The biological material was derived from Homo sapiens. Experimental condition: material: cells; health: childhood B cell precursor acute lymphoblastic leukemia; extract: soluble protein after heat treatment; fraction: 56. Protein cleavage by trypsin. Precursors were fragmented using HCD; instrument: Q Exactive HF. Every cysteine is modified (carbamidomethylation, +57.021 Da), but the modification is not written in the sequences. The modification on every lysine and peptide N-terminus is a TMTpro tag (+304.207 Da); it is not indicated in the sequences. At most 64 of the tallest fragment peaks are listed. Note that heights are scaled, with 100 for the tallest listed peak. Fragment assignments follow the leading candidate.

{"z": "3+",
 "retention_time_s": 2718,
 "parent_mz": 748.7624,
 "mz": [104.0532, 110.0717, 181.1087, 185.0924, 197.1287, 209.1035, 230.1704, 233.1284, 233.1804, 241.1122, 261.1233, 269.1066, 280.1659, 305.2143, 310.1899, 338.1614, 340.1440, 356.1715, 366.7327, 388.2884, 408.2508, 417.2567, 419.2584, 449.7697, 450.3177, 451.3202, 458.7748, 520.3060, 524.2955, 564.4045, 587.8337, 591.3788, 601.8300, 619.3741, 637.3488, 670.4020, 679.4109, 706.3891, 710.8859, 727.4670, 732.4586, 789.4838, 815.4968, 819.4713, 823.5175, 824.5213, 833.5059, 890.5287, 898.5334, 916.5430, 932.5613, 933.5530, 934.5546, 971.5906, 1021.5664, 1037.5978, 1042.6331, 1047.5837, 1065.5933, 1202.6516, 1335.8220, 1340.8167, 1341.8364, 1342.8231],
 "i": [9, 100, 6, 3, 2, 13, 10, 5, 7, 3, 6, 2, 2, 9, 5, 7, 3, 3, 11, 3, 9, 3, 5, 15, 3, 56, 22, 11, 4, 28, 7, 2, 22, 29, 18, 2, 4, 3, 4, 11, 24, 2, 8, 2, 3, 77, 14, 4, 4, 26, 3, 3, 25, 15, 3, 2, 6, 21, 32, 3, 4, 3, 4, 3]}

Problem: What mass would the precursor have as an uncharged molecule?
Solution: The neutral mass is 2243.265 Da, from (m/z − 1.00728) × 3.

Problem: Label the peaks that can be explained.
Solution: 451.3202: y1 +K | 564.4045: y2 +I | 727.4670: y3 +Y | 824.5213: y4 +P | 971.5906: y5 +F | 1042.6331: y6 +A | 706.3891: y9++ +TMH | 419.2584: b1 +N | 520.3060: b2 +T | 619.3741: b3 +V | 732.4586: b4 +L | 833.5059: b5 +T | 934.5546: b6 +T | 1065.5933: b7 +M | 1202.6516: b8 +H | 601.8300: b8++ | 637.3488: b9++ +A | 710.8859: b10++ +F | 815.4968: b5-H2O | 916.5430: b6-H2O | 1047.5837: b7-H2O | 591.3788: a3 | 1037.5978: a7 | 181.1087: internal HA-CO | 209.1035: internal HA | 233.1284: internal PY-CO | 241.1122: internal MH-CO | 261.1233: internal PY | 269.1066: internal MH | 340.1440: internal MHA | 356.1715: internal HAF | 104.0532: imm M | 110.0717: imm H | 305.2143: cleaved tag

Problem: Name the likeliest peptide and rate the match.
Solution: NTVLTTMHAFPYIK
Confidence: 0.99

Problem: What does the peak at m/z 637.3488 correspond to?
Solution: The identity of the m/z 637.3488 peak is b9++: the first 9 residues (NTVLTTMHA), charge 2+.

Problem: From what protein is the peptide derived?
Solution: Dedicator of cytokinesis protein 8 (DOCK8, Q8NF50), residues 1916 to 1929.

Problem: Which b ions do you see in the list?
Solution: b1, b2, b3, b4, b5, b6, b7, b8, b9 and b10.

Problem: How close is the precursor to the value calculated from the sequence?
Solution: The calculated m/z is 748.7617, so the error is +0.9 ppm.